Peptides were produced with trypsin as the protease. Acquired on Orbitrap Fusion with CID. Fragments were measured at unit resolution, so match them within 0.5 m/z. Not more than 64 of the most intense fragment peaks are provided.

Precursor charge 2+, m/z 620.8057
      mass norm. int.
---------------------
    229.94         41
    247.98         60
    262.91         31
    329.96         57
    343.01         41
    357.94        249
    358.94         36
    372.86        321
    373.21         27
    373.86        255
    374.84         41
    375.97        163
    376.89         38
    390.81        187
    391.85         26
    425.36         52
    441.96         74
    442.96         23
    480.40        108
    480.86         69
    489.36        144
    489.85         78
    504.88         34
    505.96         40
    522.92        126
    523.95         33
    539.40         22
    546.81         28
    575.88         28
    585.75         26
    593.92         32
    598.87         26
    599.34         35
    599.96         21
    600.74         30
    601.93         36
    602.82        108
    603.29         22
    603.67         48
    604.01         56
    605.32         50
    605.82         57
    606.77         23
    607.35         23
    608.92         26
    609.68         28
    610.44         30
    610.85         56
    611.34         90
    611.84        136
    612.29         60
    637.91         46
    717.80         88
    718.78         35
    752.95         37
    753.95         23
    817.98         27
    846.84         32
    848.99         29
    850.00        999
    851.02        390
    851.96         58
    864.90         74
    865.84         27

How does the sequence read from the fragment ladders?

The precursor m/z of 620.8057 at charge 2+ translates to a neutral mass of 1239.597 Da.

y ladder, read from the C-terminal end, beginning with water plus a proton (19.018):
y1 375.97: +356.95 = K(+229.16)
y2 522.92: +146.95 = F
y3 637.91: +114.99 = D
y4 752.95: +115.04 = D
y5 850.00: +97.05 = P
Interval from the last y ion to the full peptide (MH+): 390.60 = a gap, not read here

b ladder as read from the N-terminus, with a proton (1.007) as the base:
b(n) 390.81: +389.80 = a gap, not read here
b(n) 602.82: +212.01 = tentatively D + P, or L/I + V, order unknown
b(n) 717.80: +114.98 = D
b(n) 864.90: +147.10 = F
Delta (MH+ - H2O - last b): 357.69 = K(+229.16)

These singly charged ions give only part of the sequence: (389.80 Da)PDDFK[TMT6plex].

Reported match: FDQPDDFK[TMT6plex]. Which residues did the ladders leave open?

The gap of 389.80 is FDQ, calculated 390.154.
Total: 1239.597 Da calculated, 1239.597 Da from the precursor.

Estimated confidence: high, 99%
Peak annotations: 850.00 -> y5, 851.02 -> y5 13C, 372.86 -> b3-H2O, 357.94 -> y1-H2O, 390.81 -> b3, 375.97 -> y1, 489.36 -> y6^2+, 522.92 -> y2, 480.40 -> y6-H2O^2+, 602.82 -> b5, 611.34 -> p-H2O^2+, 717.80 -> b6, 864.90 -> b7, 637.91 -> y3, 505.96 -> y2-NH3, 752.95 -> y4, 718.78 -> b6 13C, 523.95 -> y2 13C, 865.84 -> b7 13C, 585.75 -> b5-NH3, 391.85 -> b3 13C, 753.95 -> y4 13C